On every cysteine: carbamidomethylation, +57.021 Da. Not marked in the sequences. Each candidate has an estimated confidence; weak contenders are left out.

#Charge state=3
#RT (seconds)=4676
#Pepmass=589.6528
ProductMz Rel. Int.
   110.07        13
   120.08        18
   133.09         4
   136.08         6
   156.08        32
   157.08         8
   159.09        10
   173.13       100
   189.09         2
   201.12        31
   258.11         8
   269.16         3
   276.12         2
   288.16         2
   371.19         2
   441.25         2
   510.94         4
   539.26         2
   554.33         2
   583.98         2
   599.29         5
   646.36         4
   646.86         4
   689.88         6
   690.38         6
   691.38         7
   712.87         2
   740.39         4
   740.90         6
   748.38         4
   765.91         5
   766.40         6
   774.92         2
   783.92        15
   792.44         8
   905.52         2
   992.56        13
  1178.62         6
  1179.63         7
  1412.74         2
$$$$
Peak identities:
- y1+, 156.08
- y2+, 269.16
- y4+, 441.25
- y5+, 554.33
- y6+, 691.38
- y7+, 792.44
- y8+, 905.52
- y9+, 992.56
- y10+, 1178.62
- y11++, 646.36
- y12++, 689.88
- y13++, 740.39
- y14++, 783.92
- b2+, 201.12
- b3+, 288.16
- y14-H2O++, 774.92
- b4-H2O+, 371.19
- b14-H2O++, 740.90
- a2+, 173.13
- prec-NH3+++, 583.98
- int(ST), 189.09
- int(STS-H2O), 258.11
- int(STS), 276.12
- imm. H, 110.07
- imm. W, 159.09
- y11++ M+1, 646.86
- y12++ M+1, 690.38
Sequence: SLSTSLWSLTHLTALH
Certainty: 99%
Mods: none
Elemental formula: C80H127N21O24
Error: +0.2 ppm
Explained intensity: 80%
Backbone bonds with an ion: 13 of 15
Source protein: CCR4-NOT transcription complex subunit 6-like (CNOT6L, Q96LI5)
Position in protein: 47-62
Species: Homo sapiens
Neutral mass: 1765.937 Da
Stretches of unproven order: S1-L2, T13-A14

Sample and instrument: Species of origin: Homo sapiens. Precursors were fragmented using HCD.